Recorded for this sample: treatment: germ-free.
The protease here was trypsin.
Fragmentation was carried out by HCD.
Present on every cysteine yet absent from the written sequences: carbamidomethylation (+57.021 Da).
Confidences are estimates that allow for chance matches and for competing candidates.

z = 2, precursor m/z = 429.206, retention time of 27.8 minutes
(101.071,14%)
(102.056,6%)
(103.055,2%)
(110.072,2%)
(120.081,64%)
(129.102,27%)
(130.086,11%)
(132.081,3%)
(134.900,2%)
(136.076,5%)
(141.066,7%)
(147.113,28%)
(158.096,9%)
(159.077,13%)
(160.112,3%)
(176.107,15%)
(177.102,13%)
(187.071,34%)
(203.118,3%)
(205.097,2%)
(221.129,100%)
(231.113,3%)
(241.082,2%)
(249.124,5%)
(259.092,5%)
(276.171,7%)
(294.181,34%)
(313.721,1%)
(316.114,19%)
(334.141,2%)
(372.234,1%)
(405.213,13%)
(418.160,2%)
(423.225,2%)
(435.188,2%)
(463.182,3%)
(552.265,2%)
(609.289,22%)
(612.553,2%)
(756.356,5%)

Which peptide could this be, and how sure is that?
TFGEEFK (99%)

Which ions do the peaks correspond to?
221.129,a2
120.081,Imm-F
187.071,int GE
294.181,y2
147.113,y1
129.102,y1-H2O
609.289,y5
316.114,int GEE
177.102,int FG-CO
159.077,int GE-CO
405.213,y3-H2O
130.086,y1-NH3
276.171,y2-H2O
102.056,Imm-E
756.356,y6
249.124,b2
259.092,int EE
231.113,b2-H2O
463.182,int FGEE
334.141,int FGE
552.265,y4
241.082,int EE-H2O
423.225,y3
205.097,int FG
435.188,b4

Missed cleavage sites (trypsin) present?
None.

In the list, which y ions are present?
y1, y2, y3, y4, y5 and y6.

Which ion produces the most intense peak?
m/z 221.129, ion a2, the first 2 residues (TF), charge 1+, minus CO.